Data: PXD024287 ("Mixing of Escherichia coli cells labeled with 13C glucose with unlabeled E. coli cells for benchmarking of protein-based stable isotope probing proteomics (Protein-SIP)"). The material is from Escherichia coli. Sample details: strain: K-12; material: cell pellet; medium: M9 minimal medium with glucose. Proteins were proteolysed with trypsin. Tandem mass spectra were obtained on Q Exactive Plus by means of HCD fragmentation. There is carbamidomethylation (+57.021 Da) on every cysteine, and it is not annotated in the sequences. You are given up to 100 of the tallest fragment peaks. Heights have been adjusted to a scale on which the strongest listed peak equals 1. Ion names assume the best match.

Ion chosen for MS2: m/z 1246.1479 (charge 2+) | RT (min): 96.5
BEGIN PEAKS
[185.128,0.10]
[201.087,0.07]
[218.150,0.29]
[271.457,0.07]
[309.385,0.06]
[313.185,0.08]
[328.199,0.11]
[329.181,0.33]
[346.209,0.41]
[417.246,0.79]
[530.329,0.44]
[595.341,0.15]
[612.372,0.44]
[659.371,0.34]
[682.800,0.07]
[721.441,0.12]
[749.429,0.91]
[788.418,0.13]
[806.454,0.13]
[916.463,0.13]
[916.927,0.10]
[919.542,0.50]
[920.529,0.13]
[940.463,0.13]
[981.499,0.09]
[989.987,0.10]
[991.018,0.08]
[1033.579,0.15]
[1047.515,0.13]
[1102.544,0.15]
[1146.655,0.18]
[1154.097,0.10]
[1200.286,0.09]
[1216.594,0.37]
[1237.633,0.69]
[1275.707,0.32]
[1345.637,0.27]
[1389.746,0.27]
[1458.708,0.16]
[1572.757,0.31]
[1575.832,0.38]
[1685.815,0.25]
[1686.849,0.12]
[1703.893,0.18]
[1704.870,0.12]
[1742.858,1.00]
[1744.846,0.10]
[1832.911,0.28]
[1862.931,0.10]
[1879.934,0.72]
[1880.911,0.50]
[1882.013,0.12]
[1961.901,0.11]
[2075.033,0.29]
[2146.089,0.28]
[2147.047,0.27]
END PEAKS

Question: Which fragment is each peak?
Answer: {"185.128": "b2", "218.150": "y2", "313.185": "internal-LAQ", "328.199": "y3-H2O", "329.181": "y3-NH3", "346.209": "y3", "417.246": "y4", "530.329": "y5", "595.341": "b6-NH3", "612.372": "b6", "659.371": "y6", "749.429": "b7", "788.418": "y7", "806.454": "b8", "916.463": "y8", "919.542": "b9", "940.463": "y16²⁺", "981.499": "b17²⁺", "989.987": "y17²⁺", "1033.579": "b10", "1102.544": "y9", "1146.655": "b11", "1154.097": "y20²⁺", "1216.594": "y10", "1237.633": "precursor-NH3²⁺", "1275.707": "b12", "1345.637": "y11", "1389.746": "b13", "1458.708": "y12", "1572.757": "y13", "1575.832": "b14", "1686.849": "b15-NH3", "1703.893": "b15", "1742.858": "y15", "1832.911": "b16", "1862.931": "y16-NH3", "1879.934": "y16", "2075.033": "b18", "2146.089": "b19"}

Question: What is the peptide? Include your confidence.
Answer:
#1 ALLTNVHGLNLENWQEELAQAK [99%]

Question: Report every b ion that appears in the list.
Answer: b2, b6, b7, b8, b9, b10, b11, b12, b13, b14, b15, b16, b17, b18 and b19.

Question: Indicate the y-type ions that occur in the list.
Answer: y2, y3, y4, y5, y6, y7, y8, y9, y10, y11, y12, y13, y15, y16, y17 and y20.

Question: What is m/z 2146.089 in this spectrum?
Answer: At m/z 2146.089 the ion is b19, which denotes the first 19 residues (ALLTNVHGLNLENWQEELA), charge 1+.